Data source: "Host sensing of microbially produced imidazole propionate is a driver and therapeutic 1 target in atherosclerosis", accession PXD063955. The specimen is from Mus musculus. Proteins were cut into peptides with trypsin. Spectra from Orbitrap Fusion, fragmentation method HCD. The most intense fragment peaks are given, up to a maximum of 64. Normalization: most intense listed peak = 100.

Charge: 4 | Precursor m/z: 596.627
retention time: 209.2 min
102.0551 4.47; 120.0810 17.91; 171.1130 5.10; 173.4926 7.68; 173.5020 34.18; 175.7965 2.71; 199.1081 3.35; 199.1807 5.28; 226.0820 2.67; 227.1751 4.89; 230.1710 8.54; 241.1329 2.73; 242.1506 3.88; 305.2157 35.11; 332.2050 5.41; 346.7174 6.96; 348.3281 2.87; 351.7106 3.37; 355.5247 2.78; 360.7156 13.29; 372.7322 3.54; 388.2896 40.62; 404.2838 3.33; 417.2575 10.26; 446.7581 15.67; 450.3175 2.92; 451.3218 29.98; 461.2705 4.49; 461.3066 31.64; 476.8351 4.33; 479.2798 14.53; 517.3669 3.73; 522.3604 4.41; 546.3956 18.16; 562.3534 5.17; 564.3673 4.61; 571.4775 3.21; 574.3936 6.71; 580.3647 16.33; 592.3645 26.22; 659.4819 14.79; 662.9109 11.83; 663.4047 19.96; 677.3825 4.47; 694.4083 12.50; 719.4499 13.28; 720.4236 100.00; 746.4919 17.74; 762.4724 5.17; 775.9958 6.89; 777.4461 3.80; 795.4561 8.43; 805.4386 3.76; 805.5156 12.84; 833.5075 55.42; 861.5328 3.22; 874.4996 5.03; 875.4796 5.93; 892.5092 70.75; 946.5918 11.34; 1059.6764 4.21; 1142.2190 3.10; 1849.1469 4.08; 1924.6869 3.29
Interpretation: [TMTpro]-SSIAGLLLK[TMTpro]PTNEK[TMTpro] 99%
PTMs: a TMTpro tag on the N-terminus, a TMTpro tag on K9 and a TMTpro tag on K14; Calculated mass: 2382.4668 Da; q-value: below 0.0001; Protein match: Plectin (Plec, Q9QXS1); Residues: 2840-2853; Measured neutral mass: 2382.479 Da; Residues the ladder does not order: S1-S2
Peak annotations: y1 = 451.3218 | y2 = 580.3647 | y3 = 694.4083 | y4 = 795.4561 | y5 = 892.5092 | y5^2+ = 446.7581 | y6^2+ = 662.9109 | y7^2+ = 719.4499 | y8^2+ = 775.9958 | b2 = 479.2798 | b3 = 592.3645 | b4 = 663.4047 | b5 = 720.4236 | b6 = 833.5075 | b7 = 946.5918 | b8 = 1059.6764 | b9^2+ = 746.4919 | y2-H2O = 562.3534 | y3-NH3 = 677.3825 | y4-H2O = 777.4461 | y5-H2O = 874.4996 | y5-NH3 = 875.4796 | b2-H2O = 461.2705 | a3 = 564.3673 | a6 = 805.5156 | GL internal = 171.1130 | PT internal = 199.1081 | LL-CO internal = 199.1807 | LL internal = 227.1751 | IAG internal = 242.1506 | LK[TMTpro] internal = 546.3956 | LLK[TMTpro] internal = 659.4819 | imm(E) = 102.0551 | whole tag = 305.2157